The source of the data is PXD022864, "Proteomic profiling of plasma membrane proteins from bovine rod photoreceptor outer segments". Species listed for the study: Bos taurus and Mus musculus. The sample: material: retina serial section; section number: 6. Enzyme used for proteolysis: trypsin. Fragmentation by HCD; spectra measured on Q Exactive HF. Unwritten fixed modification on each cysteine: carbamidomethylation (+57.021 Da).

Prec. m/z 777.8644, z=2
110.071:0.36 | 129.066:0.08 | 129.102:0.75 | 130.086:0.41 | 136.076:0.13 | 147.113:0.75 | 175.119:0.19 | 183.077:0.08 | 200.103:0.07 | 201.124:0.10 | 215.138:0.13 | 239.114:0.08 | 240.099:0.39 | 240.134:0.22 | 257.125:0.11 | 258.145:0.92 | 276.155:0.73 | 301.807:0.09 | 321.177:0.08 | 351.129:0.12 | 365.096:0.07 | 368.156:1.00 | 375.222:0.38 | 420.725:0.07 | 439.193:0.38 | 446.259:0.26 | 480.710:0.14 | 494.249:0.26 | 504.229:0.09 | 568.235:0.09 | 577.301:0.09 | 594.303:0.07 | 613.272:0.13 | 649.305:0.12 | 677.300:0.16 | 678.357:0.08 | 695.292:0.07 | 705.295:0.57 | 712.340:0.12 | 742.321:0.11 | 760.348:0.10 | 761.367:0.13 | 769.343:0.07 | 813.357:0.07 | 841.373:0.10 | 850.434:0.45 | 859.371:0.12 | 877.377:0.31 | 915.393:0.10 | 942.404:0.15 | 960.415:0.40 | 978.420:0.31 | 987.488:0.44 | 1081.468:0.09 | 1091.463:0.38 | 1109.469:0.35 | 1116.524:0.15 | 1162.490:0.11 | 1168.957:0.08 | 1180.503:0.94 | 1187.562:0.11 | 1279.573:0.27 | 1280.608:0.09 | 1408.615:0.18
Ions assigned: y1 +K = 147.113 | y2 +E = 276.155 | y3 +V = 375.222 | y4 +A = 446.259 | y5 +M = 577.301 | y8 +ATT = 850.434 | y9 +H = 987.488 | y9^2 = 494.249 | y10 +E = 1116.524 | y11 +A = 1187.562 | b2 +[Gln->pyro-Glu]-QQ = 240.099 | b3 +Q = 368.156 | b4 +A = 439.193 | b5 +E = 568.235 | b6 +H = 705.295 | b8 +AT = 877.377 | b9 +T = 978.420 | b10 +M = 1109.469 | b11 +A = 1180.503 | b12 +V = 1279.573 | b13 +E = 1408.615 | y1-18 = 129.102 | y1-17 = 130.086 | y2-18 = 258.145 | b3-17 = 351.129 | b8-18 = 859.371 | b9-18 = 960.415 | b9-18^2 = 480.710 | b10-18 = 1091.463 | b11-18 = 1162.490 | a6 = 677.300 | a10 = 1081.468 | parent-17^2 = 769.343 | int QA = 200.103 | int QQ = 257.125 | Imm-H = 110.071
Possible sequences:
  [Gln->pyro-Glu]-QQQAEHATTMAVEK: 99%
Formula: C64H103N19O24S
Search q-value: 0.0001
Source protein: Rootletin (Crocc, Q8CJ40)
Position in protein: 774-787
Protein's organism: Mus musculus
Observed mass: 1553.714 Da